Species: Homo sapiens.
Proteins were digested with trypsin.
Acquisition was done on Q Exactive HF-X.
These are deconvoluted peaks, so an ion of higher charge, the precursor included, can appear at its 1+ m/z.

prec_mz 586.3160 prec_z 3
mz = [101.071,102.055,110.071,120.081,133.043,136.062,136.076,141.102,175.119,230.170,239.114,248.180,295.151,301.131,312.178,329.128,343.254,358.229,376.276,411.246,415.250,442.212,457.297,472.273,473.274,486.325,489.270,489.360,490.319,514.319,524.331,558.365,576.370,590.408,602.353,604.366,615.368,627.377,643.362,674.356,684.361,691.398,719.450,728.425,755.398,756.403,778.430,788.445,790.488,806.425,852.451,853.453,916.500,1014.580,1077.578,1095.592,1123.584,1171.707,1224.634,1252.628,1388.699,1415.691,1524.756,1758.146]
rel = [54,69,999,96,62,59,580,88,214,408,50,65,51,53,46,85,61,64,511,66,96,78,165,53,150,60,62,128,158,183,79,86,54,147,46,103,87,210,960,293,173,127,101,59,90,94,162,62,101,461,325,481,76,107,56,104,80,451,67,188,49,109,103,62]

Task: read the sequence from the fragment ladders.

The precursor sits at m/z 586.3160 with charge 3+, so the neutral mass is 1755.926 Da.

y ions in order from the C-terminus, measured from water plus a proton (19.018):
y1 175.119: +156.101 = R
y2 312.178: +137.059 = H
y3 411.246: +99.068 = V
y4 524.331: +113.085 = L/I
y5 684.361: +160.030 = C(+57.02)
y6 755.398: +71.037 = A
y7 852.451: +97.053 = P
Between the last y ion and the whole peptide (MH+): 904.48 = a stretch of undetermined residues

b ladder, starting at 1.007 for a proton, read from the N-terminus:
b1 358.229: +357.222 = Q with the terminal +229.16
b2 415.250: +57.021 = G
b3 514.319: +99.069 = V
b4 643.362: +129.043 = E
b5 806.425: +163.063 = Y

Given the precursor mass, the b ion at 806.425 and the y ion at 852.451 break bonds that are 99.06 apart: V

Spectrum assigned to (+229.16)-QGVEYVPAC(+57.02)LVHR (calc. 1755.929 Da). The masses do not tell L from I, so that choice is not read from the ladders.

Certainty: very high
Annotated peaks: immonium Q (101.071), immonium E (102.055), immonium H (110.071), immonium C(cam) (133.043), immonium Y (136.076), y1 (175.119), tag ion (230.170), y2-NH3 (295.151), y2 (312.178), internal-PAC(+57.02) (329.128), b1 (358.229), y3 (411.246), b2 (415.250), internal-PAC(+57.02)L (442.212), a3 (486.325), b3 (514.319), y4 (524.331), a4 (615.368), b4 (643.362), y5 (684.361), y6 (755.398), a5 (778.430), b5 (806.425), y7 (852.451)